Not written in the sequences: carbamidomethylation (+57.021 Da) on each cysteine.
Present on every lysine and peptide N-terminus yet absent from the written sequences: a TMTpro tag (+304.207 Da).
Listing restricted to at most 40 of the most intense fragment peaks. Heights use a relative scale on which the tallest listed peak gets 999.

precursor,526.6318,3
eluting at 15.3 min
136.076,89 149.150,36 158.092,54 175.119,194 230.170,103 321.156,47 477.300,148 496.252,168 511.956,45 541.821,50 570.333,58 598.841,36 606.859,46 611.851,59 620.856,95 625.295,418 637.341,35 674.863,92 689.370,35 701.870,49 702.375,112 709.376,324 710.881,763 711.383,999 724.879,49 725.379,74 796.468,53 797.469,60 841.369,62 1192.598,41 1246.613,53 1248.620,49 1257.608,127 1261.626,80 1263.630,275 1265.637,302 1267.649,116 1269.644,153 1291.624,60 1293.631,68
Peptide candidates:
1. KTDEGTYR | almost certain
Calculated monoisotopic mass: 1576.8706 Da | Bonds covered: 6 of 7 | Measured neutral mass: 1576.874 Da
Labelled peaks: immonium Y at 136.076, y1-NH3 at 158.092, y1 at 175.119, y2-NH3 at 321.156, b3^2 at 477.300, y4 at 496.252, b4^2 at 541.821, b5^2 at 570.333, b6-H2O^2 at 611.851, b6^2 at 620.856, y5 at 625.295, y7 at 841.369

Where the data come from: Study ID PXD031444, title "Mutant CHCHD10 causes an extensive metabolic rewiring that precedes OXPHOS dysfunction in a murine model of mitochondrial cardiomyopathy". Source organism: Mus musculus. Experimental condition: material: heart. Digestion protease: trypsin. MS2 spectra: HCD, acquired on Orbitrap Fusion Lumos.